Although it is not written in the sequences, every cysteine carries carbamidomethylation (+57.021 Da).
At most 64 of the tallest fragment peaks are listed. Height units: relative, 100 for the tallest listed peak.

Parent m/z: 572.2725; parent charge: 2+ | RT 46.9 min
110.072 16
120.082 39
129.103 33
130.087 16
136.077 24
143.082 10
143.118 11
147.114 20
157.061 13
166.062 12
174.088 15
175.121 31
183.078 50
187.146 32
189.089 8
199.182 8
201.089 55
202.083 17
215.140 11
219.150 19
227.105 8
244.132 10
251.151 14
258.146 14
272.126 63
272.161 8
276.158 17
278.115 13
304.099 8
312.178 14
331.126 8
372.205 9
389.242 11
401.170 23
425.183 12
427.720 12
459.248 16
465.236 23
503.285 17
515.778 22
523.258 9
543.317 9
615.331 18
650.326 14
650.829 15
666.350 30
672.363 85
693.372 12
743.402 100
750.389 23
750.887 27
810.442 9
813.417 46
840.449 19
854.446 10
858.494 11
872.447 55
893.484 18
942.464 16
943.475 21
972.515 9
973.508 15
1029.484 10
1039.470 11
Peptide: NSEFYNIEK [0.99]
Formula: C51H74N12O18
Precursor error: +5.3 ppm
Intensity explained: 25%
Observed mass: 1142.530 Da
Explained peaks: 147.114 = y1 | 276.158 = y2 | 389.242 = y3 | 503.285 = y4 | 666.350 = y5 | 813.417 = y6 | 942.464 = y7 | 202.083 = b2 | 331.126 = b3 | 129.103 = y1-18 | 130.087 = y1-17 | 258.146 = y2-18 | 174.088 = a2 | 425.183 = internal FYN | 120.082 = imm. F | 136.077 = imm. Y

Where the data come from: Digestion of the proteins employed trypsin. Measured on Orbitrap Fusion Lumos (HCD).